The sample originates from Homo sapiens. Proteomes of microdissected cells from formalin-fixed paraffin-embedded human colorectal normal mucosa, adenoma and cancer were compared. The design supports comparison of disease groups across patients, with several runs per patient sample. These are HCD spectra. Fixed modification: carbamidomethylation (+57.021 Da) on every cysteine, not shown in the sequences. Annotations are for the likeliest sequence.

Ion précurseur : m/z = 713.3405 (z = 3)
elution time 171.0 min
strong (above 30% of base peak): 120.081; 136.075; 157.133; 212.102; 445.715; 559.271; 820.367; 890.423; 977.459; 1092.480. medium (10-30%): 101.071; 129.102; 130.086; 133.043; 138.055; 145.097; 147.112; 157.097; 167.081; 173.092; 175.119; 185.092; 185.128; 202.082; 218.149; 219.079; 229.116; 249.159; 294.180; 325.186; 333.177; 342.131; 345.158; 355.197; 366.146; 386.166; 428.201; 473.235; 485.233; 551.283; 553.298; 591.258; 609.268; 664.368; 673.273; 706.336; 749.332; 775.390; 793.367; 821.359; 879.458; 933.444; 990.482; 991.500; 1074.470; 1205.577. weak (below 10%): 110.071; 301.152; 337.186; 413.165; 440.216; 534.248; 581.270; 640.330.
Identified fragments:
  147.112 y1
  218.149 y2
  333.177 y3
  559.271 y5
  793.367 y7
  890.423 y8
  445.715 y8^2+
  977.459 y9
  1092.480 y10
  185.128 b2
  345.158 b3
  609.268 b5
  820.367 b7
  933.444 b8
  129.102 y1-H2O
  130.086 y1-NH3
  1074.470 y10-H2O
  591.258 b5-H2O
  157.133 a2
  581.270 a5
  157.097 internal-SP-CO
  167.081 internal-SP-H2O
  185.092 internal-SP
  212.102 internal-PN
  229.116 internal-LD
  325.186 internal-PNL
  342.131 internal-PED
  413.165 internal-PEDA
  553.298 internal-PNLLD
  640.330 internal-PNLLDS
  120.081 immonium F
  133.043 immonium C(cam)
  136.075 immonium Y
Candidate sequences:
#1 ALCTYPNLLDSPSFPEDAK (high)
Modified residues: only the fixed ones
Calculated mass: 2137.0038 Da
Share of listed intensity explained: 70%
Cleavages seen: 13 of 18
Source protein: Alanine aminotransferase 2 (GPT2, Q8TD30)
Location: 114-132
Protein's organism: Homo sapiens
Measured neutral mass: 2137.000 Da